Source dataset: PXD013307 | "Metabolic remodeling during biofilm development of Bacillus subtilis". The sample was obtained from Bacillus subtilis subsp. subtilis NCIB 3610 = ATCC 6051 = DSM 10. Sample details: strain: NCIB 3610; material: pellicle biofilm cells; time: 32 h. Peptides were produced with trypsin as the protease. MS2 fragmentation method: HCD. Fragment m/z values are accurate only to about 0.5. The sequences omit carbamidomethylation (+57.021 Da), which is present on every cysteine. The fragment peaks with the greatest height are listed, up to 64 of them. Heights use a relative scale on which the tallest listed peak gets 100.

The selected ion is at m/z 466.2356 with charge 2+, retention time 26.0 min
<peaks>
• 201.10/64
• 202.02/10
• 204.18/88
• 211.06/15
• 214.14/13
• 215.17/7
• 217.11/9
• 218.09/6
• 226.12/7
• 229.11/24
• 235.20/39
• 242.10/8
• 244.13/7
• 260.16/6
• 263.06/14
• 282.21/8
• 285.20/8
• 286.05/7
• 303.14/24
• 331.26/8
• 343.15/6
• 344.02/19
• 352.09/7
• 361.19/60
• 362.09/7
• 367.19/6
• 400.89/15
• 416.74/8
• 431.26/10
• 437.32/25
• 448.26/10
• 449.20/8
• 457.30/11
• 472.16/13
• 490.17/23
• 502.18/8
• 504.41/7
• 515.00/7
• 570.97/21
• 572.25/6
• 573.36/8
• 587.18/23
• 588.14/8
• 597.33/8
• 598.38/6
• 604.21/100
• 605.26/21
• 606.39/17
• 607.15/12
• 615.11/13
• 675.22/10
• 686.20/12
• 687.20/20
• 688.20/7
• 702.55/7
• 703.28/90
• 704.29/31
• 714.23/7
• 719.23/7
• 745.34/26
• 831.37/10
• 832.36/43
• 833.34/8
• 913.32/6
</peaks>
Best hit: EVVNEWR
Confidence: 95%
Also possible: none in contention
Mods: none
Chemical formula: C41H62N12O13
Theoretical neutral mass: 930.4559 Da
Mass error: +0.8 ppm
Protein: Ribosomal RNA small subunit methyltransferase H (rsmH, Q07876)
Residues: 137-143
Residues the ladder does not order: E1-V2, W6-R7
Fragment ions:
361.19: y2
490.17: y3
604.21: y4
703.28: y5
352.09: y5++
229.11: b2
472.16: y3-H2O
587.18: y4-NH3
211.06: b2-H2O
201.10: a2
457.30: parent-H2O++
362.09: y2 isotope
588.14: y4-NH3 isotope
605.26: y4 isotope
704.29: y5 isotope